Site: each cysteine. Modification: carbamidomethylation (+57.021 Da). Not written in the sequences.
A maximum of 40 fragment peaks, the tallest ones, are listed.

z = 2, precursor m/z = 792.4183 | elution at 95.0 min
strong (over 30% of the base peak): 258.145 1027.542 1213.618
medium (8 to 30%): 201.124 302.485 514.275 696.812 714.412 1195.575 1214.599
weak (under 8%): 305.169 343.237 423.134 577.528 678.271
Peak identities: {"1027.542": "y9", "1213.618": "y11", "258.145": "b3", "714.412": "y6", "514.275": "y9++", "201.124": "b2"}
Best candidate: SIGIGEPSEPSELLR - fairly confident, 90%
Formula: C68H114N18O25; Calculated mass: 1582.8203 Da; Cleavages seen: 5 of 14; Protein: Contactin-6 (CNTN6, Q9UQ52); Location: 680-694; Protein's organism: Homo sapiens; Order taken from the database: S1-I2, G5-E6, P7-E9, P10-R15

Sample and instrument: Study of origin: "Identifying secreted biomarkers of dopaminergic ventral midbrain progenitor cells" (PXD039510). Sample source (organism): Homo sapiens. Experimental condition: method: label-free LC-MS/MS, Q Exactive HF-X. Protein cleavage by trypsin. Fragmented using HCD.